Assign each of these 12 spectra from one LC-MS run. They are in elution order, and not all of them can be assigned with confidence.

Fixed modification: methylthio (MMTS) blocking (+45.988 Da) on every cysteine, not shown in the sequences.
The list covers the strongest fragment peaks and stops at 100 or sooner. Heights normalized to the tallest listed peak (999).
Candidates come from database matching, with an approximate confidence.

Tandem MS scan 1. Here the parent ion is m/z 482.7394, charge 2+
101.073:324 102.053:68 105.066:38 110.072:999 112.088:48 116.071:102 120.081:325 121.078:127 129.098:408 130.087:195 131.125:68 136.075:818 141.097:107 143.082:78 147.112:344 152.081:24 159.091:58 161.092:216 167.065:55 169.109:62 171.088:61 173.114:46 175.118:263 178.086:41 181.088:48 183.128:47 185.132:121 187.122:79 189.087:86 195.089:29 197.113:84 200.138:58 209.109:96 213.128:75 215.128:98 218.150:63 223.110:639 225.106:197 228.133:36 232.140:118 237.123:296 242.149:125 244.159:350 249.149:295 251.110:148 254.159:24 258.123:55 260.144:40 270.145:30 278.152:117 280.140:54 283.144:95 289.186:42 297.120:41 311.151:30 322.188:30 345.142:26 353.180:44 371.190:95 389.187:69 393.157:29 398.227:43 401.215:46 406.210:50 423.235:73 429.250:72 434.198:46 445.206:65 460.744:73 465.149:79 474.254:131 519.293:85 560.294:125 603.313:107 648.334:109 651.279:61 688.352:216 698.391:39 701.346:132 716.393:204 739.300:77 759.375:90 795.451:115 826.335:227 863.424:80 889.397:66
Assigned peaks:
147.112 y1+
278.152 y2+
406.210 y3+
519.293 y4+
648.334 y5+
863.424 y7+
189.087 b2+
130.087 y1-NH3+
260.144 y2-H2O+
389.187 y3-NH3+
161.092 a2+
102.053 imm E
First choice: TSQEIQMK - 0.75 / TSQELQMK - 0.15
The sequence fits with Ile and with Leu.

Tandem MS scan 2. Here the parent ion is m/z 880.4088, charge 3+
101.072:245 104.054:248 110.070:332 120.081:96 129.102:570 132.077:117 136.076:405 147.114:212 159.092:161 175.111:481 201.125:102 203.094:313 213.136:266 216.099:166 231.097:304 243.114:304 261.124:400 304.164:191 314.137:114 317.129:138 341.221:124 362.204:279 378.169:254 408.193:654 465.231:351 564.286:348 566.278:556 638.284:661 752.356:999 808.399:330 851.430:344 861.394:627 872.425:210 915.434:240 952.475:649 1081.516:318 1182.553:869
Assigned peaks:
147.114 y1+
465.231 y5+
566.278 y6+
752.356 y7+
851.430 y8+
952.475 y9+
1081.516 y10+
1182.553 y11+
808.399 b7+
129.102 y1-H2O+
201.125 internal VT
216.099 internal SQ
231.097 internal TE
101.072 imm Q
110.070 imm H
136.076 imm Y
159.092 imm W
First choice: VVEHNQTYSQDGVTETVWTSGSSK - 0.90
Formula: C112H171N31O43; Backbone bonds with an ion: 9 of 23; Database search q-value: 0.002

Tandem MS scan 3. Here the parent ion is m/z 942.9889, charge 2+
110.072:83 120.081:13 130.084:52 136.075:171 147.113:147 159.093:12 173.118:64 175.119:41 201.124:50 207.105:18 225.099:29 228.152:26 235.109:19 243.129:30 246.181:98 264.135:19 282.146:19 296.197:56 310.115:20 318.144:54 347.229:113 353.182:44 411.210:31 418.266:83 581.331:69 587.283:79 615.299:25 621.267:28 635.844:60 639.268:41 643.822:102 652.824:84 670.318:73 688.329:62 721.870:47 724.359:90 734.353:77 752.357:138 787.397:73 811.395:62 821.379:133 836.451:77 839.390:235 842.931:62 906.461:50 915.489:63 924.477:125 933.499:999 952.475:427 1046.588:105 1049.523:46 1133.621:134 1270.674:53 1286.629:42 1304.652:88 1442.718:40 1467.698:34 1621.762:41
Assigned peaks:
147.113 y1+
246.181 y2+
347.229 y3+
418.266 y4+
581.331 y5+
836.451 y8+
933.499 y9+
1046.588 y10+
1133.621 y11+
1270.674 y12+
635.844 y12++
1442.718 y14+
721.870 y14++
842.931 y16++
201.124 b2+
615.299 b6+
752.357 b7+
839.390 b8+
952.475 b9+
1049.523 b10+
1304.652 b13+
652.824 b13++
1467.698 b14+
734.353 b14++
130.084 y1-NH3+
915.489 y9-H2O+
296.197 b3-H2O+
821.379 b8-H2O+
1286.629 b13-H2O+
643.822 b13-H2O++
811.395 b16-H2O++
724.359 a7+
924.477 a9+
225.099 internal HS
235.109 internal AY
264.135 internal PPS-H2O
282.146 internal PPS
310.115 internal GDH
353.182 internal PPSA
587.283 internal PPSAYA
110.072 imm H
136.075 imm Y
First choice: LSLEGDHSLPPSAYATVK - 0.99
Formula: C84H133N21O28; Backbone bonds with an ion: 12 of 17; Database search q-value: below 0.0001; From protein: Annexin A2 (ANXA2, P17785); Taxon: Gallus gallus

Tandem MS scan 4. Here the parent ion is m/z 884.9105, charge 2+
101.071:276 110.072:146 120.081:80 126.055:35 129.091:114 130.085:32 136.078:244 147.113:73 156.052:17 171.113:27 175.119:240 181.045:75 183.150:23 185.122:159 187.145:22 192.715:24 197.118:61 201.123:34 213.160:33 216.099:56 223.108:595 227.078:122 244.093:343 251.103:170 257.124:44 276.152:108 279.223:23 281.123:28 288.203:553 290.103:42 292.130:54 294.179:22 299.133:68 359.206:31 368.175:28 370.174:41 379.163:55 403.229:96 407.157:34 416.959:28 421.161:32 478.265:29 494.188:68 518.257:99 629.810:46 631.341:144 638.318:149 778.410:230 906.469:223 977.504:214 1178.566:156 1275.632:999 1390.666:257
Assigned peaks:
175.119 y1+
288.203 y2+
403.229 y3+
518.257 y4+
631.341 y5+
778.410 y6+
906.469 y7+
977.504 y8+
1275.632 y11+
638.318 y11++
1390.666 y12+
251.103 b2+
379.163 b3+
494.188 b4+
629.810 y11-NH3++
223.108 a2+
216.099 internal QD-CO
244.093 internal QD
281.123 internal PSN-H2O
292.130 internal YQ
299.133 internal PSN
370.174 internal PSNA
407.157 internal YQD
101.071 imm Q
120.081 imm F
136.078 imm Y
First choice: SYQDPSNAQFLDDIR - 0.99
Formula: C76H113N21O28; Backbone bonds with an ion: 11 of 14; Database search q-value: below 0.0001; From protein: NSFL1 cofactor p47 (NSFL1C, Q5ZK10); Taxon: Gallus gallus

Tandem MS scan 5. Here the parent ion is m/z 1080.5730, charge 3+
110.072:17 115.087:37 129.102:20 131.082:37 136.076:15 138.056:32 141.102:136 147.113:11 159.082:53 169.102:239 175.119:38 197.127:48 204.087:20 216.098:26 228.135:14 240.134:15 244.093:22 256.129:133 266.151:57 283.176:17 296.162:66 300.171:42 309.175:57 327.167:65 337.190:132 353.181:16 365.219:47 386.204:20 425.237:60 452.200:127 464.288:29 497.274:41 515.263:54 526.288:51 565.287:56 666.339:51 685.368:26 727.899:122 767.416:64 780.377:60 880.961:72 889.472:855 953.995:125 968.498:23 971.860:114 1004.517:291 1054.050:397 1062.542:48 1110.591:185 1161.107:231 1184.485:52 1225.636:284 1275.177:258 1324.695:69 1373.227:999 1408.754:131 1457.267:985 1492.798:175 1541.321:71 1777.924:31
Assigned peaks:
175.119 y1+
727.899 y14++
1777.924 y17+
889.472 y17++
953.995 y18++
1004.517 y19++
1054.050 y20++
1110.591 y21++
1161.107 y22++
1225.636 y23++
1275.177 y24++
1324.695 y25++
1373.227 y26++
1408.754 y27++
1457.267 y28++
1492.798 y29++
1541.321 y30++
256.129 b3+
327.167 b4+
880.961 y17-NH3++
131.082 a2+
228.135 a3+
197.127 internal PV
216.098 internal TGG
240.134 internal APA
266.151 internal PAP
365.219 internal PAPV
386.204 internal VQTG
425.237 internal PVVE
464.288 internal PAPVV
526.288 internal PVVET
136.076 imm Y
First choice: SAPAPAPVVETIVTEPPEPVQTGGVYRPPGAR - 0.99
Formula: C145H231N39O45; Backbone bonds with an ion: 16 of 31; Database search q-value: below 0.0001; From protein: Protein CDV3 homolog (CDV3, Q5ZLH9); Taxon: Gallus gallus

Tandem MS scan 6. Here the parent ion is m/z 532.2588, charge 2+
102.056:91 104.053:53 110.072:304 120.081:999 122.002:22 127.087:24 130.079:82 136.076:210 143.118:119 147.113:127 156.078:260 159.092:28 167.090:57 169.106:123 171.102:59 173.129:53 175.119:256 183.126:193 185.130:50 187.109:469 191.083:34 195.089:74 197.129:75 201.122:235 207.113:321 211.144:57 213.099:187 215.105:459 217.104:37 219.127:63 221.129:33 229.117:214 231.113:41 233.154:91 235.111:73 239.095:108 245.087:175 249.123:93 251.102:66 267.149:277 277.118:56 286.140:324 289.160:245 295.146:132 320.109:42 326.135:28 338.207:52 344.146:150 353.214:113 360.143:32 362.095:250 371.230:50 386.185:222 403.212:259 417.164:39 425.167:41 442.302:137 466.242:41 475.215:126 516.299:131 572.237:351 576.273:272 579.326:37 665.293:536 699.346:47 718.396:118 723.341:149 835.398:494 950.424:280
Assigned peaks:
175.119 y1+
403.212 y3+
516.299 y4+
665.293 y5+
835.398 y7+
950.424 y8+
229.117 b2+
286.140 b3+
386.185 y3-NH3+
201.122 a2+
320.109 internal GLC
360.143 internal CIP
104.053 imm M
First choice: LDGLCIPMR - 0.99
Formula: C44H78N12O12S3; Backbone bonds with an ion: 7 of 8; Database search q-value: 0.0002; From protein: Low-density lipoprotein receptor-related protein 1 (LRP1, P98157); Taxon: Gallus gallus

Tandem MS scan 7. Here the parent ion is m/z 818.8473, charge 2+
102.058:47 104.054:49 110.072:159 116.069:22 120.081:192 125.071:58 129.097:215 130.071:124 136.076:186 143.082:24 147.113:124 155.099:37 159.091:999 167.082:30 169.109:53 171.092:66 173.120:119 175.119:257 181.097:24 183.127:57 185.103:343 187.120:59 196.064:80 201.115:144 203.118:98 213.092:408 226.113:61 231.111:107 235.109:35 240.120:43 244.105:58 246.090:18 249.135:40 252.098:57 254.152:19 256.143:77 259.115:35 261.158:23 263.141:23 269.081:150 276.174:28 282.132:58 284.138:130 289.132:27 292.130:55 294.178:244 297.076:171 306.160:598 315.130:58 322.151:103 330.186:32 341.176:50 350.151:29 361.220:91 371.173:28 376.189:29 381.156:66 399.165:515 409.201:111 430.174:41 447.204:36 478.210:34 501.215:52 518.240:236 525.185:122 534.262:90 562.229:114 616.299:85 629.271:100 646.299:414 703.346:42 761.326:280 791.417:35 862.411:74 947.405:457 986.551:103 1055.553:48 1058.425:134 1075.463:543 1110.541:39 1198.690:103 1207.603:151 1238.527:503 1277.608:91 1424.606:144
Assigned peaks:
175.119 y1+
306.160 y2+
518.240 y4+
646.299 y5+
761.326 y6+
947.405 y7+
1075.463 y8+
1238.527 y9+
1424.606 y10+
399.165 b3+
562.229 b4+
289.132 y2-NH3+
501.215 y4-NH3+
629.271 y5-NH3+
381.156 b3-H2O+
371.173 a3+
256.143 internal PW-CO
284.138 internal PW
292.130 internal YQ
350.151 internal WY
430.174 internal QWD
447.204 internal PWY
478.210 internal WYQ
104.054 imm M
136.076 imm Y
159.091 imm W
First choice: DPWYQWDQPDMR - 0.99
Formula: C74H97N19O22S; Backbone bonds with an ion: 9 of 11; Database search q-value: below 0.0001; From protein: NADH dehydrogenase [ubiquinone] 1 beta subcomplex subunit 8, mitochondrial (NDUFB8, Q5ZJW2); Taxon: Gallus gallus

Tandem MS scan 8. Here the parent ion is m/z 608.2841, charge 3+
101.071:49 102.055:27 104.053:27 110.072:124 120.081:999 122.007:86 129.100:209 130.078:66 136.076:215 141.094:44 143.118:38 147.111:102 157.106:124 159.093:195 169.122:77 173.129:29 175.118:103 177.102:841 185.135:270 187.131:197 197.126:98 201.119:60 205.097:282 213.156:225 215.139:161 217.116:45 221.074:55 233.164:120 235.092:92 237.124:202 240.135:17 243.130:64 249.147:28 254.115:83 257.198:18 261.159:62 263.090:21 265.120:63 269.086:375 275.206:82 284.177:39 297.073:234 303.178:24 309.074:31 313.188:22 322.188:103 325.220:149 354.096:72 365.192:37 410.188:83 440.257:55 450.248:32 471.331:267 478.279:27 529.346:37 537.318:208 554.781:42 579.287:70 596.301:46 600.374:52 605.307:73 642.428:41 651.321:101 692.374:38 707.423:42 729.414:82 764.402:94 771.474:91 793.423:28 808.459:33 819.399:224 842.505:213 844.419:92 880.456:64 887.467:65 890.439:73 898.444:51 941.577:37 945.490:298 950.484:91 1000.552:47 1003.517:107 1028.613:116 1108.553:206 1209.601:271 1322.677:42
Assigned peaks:
147.111 y1+
275.206 y2+
471.331 y4+
600.374 y5+
729.414 y6+
945.490 y8+
1108.553 y9+
554.781 y9++
1209.601 y10+
605.307 y10++
1322.677 y11+
205.097 b2+
354.096 b3+
257.198 y2-H2O+
596.301 y10-H2O++
177.102 a2+
102.055 imm E
120.081 imm F
136.076 imm Y
First choice: GFCFITYTDEEPVKK - 0.99
Formula: C83H123N17O25S2; Backbone bonds with an ion: 11 of 14; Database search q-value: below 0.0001; From protein: Heterogeneous nuclear ribonucleoprotein D-like (HNRNPDL, Q5ZI72); Taxon: Gallus gallus

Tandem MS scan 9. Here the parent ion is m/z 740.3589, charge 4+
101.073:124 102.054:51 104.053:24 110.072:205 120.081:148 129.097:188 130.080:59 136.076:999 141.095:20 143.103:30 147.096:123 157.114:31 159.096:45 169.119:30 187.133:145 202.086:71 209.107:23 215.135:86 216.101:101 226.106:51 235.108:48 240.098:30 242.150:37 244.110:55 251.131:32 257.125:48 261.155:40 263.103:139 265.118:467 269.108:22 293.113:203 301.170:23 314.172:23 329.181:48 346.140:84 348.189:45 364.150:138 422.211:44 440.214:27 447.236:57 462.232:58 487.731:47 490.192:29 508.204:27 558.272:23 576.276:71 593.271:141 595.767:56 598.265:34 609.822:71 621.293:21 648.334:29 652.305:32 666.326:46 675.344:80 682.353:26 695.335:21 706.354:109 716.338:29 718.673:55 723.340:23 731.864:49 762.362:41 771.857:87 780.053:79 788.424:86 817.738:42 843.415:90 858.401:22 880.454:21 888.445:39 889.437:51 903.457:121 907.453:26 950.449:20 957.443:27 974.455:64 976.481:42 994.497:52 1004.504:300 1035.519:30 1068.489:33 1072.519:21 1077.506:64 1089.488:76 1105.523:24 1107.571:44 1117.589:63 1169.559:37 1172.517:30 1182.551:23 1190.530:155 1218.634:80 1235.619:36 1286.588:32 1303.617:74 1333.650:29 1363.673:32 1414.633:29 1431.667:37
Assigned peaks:
261.155 y2+
348.189 y3+
462.232 y4+
593.271 y5+
706.354 y6+
843.415 y7+
422.211 y7++
974.455 y8+
487.731 y8++
1089.488 y9+
1190.530 y10+
595.767 y10++
1303.617 y11+
652.305 y11++
1431.667 y12+
716.338 y12++
558.272 y14+++
1077.506 y18++
718.673 y18+++
1169.559 y20++
780.053 y20+++
817.738 y21+++
1333.650 y23++
889.437 y23+++
293.113 b2+
508.204 b4+
621.293 b5+
1286.588 b11+
1172.517 y10-H2O+
1414.633 y12-NH3+
771.857 y13-NH3++
1068.489 y18-H2O++
490.192 b4-H2O+
265.118 a2+
242.150 internal IQ
257.125 internal QQ
269.108 internal MH
329.181 internal NTI
102.054 imm E
104.053 imm M
110.072 imm H
136.076 imm Y
First choice: YENTILAHENTIQQLTDMHIMNSNK - 0.99
Formula: C125H200N36O43S2; Backbone bonds with an ion: 16 of 24; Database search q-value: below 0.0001
Another precursor seems to contribute: FDTLTDLVEHYK [z=2] - b2+ 263.103, b3+ 364.150, y3+ 447.236, y4+ 576.276, y5+ 675.344, y6+ 788.424, y7+ 903.457, y8+ 1004.504, y9+ 1117.589, y10+ 1218.634

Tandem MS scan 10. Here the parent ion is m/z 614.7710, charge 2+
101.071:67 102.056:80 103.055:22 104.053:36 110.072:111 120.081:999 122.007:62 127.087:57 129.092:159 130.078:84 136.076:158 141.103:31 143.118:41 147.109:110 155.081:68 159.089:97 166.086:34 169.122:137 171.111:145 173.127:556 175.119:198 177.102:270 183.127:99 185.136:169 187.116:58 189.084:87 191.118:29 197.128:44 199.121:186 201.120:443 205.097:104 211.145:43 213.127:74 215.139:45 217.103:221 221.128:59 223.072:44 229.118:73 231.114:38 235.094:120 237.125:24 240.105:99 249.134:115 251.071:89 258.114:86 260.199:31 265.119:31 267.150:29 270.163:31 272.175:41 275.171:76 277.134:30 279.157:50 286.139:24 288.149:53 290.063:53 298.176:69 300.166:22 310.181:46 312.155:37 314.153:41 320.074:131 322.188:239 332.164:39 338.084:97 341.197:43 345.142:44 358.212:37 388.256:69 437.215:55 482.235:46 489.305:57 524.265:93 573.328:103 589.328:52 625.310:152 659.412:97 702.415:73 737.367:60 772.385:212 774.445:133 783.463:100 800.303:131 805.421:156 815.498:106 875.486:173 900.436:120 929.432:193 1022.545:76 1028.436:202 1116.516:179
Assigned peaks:
175.119 y1+
322.188 y2+
437.215 y3+
800.303 y6+
1028.436 y8+
201.120 b2+
173.127 a2+
102.056 imm E
120.081 imm F
First choice: SIVECVDDFR - 0.95
Formula: C51H81N13O18S2; Backbone bonds with an ion: 5 of 9; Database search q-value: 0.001; From protein: SEC23-interacting protein (SEC23IP, A0A8V0XG70); Taxon: Gallus gallus

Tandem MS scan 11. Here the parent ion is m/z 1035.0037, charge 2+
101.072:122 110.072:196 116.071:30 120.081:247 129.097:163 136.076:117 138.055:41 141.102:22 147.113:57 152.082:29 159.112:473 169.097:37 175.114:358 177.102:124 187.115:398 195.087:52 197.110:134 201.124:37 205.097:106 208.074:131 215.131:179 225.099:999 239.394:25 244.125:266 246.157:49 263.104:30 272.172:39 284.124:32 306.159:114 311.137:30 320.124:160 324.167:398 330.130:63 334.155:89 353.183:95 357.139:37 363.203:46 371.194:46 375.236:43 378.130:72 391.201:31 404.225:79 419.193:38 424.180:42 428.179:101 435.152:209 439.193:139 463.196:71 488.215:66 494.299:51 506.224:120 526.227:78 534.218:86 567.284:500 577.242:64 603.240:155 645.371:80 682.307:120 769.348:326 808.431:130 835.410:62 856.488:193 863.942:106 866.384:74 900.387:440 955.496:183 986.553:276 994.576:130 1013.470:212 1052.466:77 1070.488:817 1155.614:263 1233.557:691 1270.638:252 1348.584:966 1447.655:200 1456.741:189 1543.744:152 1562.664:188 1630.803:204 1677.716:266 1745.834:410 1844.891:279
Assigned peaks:
375.236 y3+
645.371 y6+
808.431 y7+
955.496 y8+
1155.614 y10+
1270.638 y11+
1456.741 y13+
1630.803 y15+
1745.834 y16+
1844.891 y17+
225.099 b2+
324.167 b3+
439.193 b4+
526.227 b5+
306.159 b3-H2O+
1677.716 b16-NH3+
101.072 imm Q
110.072 imm H
120.081 imm F
136.076 imm Y
First choice: SHVDSSSVDSLFYAAQSIR - 0.99
Formula: C89H137N25O32; Backbone bonds with an ion: 11 of 18; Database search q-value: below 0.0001; From protein: Dolichyl-diphosphooligosaccharide--protein glycosyltransferase subunit 2 (RPN2, A0A8V0ZNL3); Taxon: Gallus gallus

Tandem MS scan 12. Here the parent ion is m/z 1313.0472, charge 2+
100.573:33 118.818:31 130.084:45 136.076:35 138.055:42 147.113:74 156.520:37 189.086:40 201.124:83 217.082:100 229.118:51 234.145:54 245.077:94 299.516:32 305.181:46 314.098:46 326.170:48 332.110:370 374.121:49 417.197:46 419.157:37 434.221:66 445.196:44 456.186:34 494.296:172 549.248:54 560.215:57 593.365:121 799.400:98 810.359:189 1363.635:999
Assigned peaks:
147.113 y1+
234.145 y2+
305.181 y3+
434.221 y4+
549.248 y5+
810.359 y7+
1363.635 y12+
217.082 b2+
332.110 b3+
445.196 b4+
560.215 b5+
130.084 y1-NH3+
417.197 y4-NH3+
314.098 b3-H2O+
189.086 a2+
201.124 internal DI-CO
229.118 internal DI
245.077 internal ED
326.170 internal PDL
374.121 internal DEE
First choice: SEDIDEEDDDVPDLVENFDEASK - 0.99
Formula: C108H161N25O51; Backbone bonds with an ion: 11 of 22; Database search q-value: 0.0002; From protein: Transcription factor BTF3 (BTF3L4, A0A8V1A4K6); Taxon: Gallus gallus

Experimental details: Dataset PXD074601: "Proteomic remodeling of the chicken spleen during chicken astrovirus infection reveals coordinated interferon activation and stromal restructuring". Sample species: Gallus gallus. Sample details: strain: specific-pathogen-free White Leghorn; material: spleen; time: 4 days post-infection. For digestion, trypsin was used. Instrument: Q Exactive.